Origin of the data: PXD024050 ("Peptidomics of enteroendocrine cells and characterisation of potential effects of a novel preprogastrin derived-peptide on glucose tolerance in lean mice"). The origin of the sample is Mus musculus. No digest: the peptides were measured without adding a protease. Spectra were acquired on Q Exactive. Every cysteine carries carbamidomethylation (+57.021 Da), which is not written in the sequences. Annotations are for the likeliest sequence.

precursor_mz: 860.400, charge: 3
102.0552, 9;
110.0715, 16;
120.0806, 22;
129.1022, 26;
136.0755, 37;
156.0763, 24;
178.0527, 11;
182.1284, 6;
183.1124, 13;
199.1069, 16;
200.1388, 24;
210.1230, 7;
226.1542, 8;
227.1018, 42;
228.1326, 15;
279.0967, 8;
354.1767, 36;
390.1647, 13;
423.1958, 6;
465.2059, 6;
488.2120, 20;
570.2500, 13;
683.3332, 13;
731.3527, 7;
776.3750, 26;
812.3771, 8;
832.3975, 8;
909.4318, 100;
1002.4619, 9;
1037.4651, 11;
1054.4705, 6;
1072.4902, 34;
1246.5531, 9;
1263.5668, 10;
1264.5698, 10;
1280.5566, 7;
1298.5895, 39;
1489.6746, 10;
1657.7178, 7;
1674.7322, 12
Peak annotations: y1 (156.0763), y3 (354.1767), y5 (570.2500), y6 (683.3332), y7 (812.3771), y8 (909.4318), y9 (1072.4902), y11 (1298.5895), b2 (228.1326), b8 (1054.4705), y4-H2O (465.2059), b2-H2O (210.1230), b4-H2O (488.2120), b10-NH3 (1264.5698), b12-H2O (1489.6746), a2 (200.1388), internal-PT (199.1069), internal-PK (226.1542), internal-PE (227.1018), internal-YD (279.0967), internal-PEY (390.1647), internal-PKYCLN (776.3750), imm(E) (102.0552), imm(H) (110.0715), imm(Y) (136.0755)
Assignment: QVYDPKYCLNPEYPELSEPTH
Assignment confidence: 0.99
Modified residues: only the fixed ones | Molecular formula: C116H167N27O38S | Theoretical neutral mass: 2578.1686 Da | Bonds covered: 10 of 20 | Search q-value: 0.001 | Protein: Calponin-1 (Cnn1, Q08091) | Protein's organism: Mus musculus | Order taken from the database: Q1-V2, Y3-C8, L9-N10, P11-E12, S17-E18, P19-T20